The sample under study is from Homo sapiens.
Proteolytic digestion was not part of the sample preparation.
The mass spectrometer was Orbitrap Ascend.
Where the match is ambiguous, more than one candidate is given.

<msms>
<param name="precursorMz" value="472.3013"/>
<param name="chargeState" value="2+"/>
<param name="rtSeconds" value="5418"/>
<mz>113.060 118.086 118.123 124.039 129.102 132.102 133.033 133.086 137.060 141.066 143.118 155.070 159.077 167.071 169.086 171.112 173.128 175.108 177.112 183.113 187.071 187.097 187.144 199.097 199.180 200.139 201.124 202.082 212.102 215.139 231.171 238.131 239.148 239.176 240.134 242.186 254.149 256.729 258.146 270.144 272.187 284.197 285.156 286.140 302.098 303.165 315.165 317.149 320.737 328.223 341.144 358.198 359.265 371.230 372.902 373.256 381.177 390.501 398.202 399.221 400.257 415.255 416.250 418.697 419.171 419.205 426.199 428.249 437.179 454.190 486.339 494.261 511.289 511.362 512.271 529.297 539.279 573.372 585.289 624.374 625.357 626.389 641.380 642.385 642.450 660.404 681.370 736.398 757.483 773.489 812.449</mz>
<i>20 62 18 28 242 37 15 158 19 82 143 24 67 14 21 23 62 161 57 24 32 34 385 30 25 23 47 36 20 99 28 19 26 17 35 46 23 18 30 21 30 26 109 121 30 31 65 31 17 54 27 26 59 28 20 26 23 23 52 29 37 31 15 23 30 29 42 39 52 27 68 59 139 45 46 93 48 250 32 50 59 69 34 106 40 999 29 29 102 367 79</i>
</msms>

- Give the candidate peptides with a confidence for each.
  GLISSLRVV [99%]

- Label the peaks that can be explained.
  118.086 is y1 +V; 373.256 is y3 +RV; 486.339 is y4 +L; 573.372 is y5 +S; 660.404 is y6 +S; 773.489 is y7 +I; 171.112 is b2 +GL; 284.197 is b3 +I; 371.230 is b4 +S; 143.118 is a2

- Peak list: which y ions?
  y1, y3, y4, y5, y6 and y7.

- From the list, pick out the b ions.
  b2, b3 and b4.

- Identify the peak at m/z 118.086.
  Identity of m/z 118.086: y1 - the last residue (V), charge 1+.